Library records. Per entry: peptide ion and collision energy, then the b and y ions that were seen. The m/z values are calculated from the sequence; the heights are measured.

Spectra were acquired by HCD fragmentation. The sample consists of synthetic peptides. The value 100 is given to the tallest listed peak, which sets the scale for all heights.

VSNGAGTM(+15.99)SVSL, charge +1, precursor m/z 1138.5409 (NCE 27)
486.231	8	b6
552.270	45	y5
587.278	24	b7
653.317	32	y6
710.339	25	y7
734.314	56	b8
781.376	25	y8
821.346	66	b9
838.398	80	y9
920.414	100	b10
952.440	42	y10
1007.446	36	b11
1039.472	18	y11

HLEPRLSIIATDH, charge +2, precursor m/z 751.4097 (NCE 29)
156.077	100	y1
251.150	12	b2
271.104	19	y2
372.151	8	y3
443.188	11	y4
530.319	10	b9 2+
673.875	28	b12 2+
682.880	14	y12 2+
1122.627	14	y10
1130.668	11	b10
1251.669	8	y11
1346.743	33	b12

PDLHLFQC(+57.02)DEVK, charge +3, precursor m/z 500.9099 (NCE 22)
147.113	32	y1
213.087	6	b2
232.119	14	b4 2+
246.181	65	y2
288.661	43	b5 2+
362.195	50	b6 2+
375.224	8	y3
389.674	7	y6 2+
426.224	45	b7 2+
490.251	8	y4
519.750	20	y8 2+
563.753	40	b9 2+
576.314	48	b5
588.279	13	y9 2+
628.274	100	b10 2+
644.821	39	y10 2+
650.281	61	y5
677.808	12	b11 2+
702.335	94	y11 2+
723.382	13	b6
778.340	76	y6
851.441	7	b7
925.408	37	y7
1038.492	5	y8

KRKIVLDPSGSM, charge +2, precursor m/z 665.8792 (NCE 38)
150.058	38	y1
237.090	21	y2
285.203	7	b2
294.112	5	y3
369.771	5	b6 2+
381.144	6	y4
413.298	8	b3
427.285	18	b7 2+
475.811	6	b8 2+
478.197	40	y5
519.327	5	b9 2+
526.382	8	b4
547.838	8	b10 2+
591.354	8	b11 2+
593.224	3	y6
625.451	13	b5
738.535	18	b6
853.562	100	b7
1037.647	2	b9
1094.668	7	b10
1181.700	2	b11

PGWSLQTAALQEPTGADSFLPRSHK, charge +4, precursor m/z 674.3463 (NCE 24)
147.113	1	y1
155.081	1	b2
341.161	2	b3
428.193	2	b4
439.230	1	y12 3+
471.581	23	y13 3+
486.275	3	y8 2+
514.595	1	y14 3+
541.277	4	b5
543.788	2	y9 2+
557.281	4	y15 3+
579.307	1	y10 2+
594.976	2	y16 3+
607.817	7	y11 2+
624.358	5	y5
642.334	6	y18 3+
658.341	6	y12 2+
669.336	11	b6
706.868	100	y13 2+
737.442	2	y6
770.383	5	b7
771.389	26	y14 2+
835.418	21	y15 2+
841.420	8	b8
891.960	7	y16 2+
912.457	21	b9
927.479	6	y17 2+
962.997	1	y18 2+
971.542	2	y8
1013.521	2	y19 2+
1025.542	6	b10
1153.600	2	b11
1282.643	2	b12
1412.728	1	y13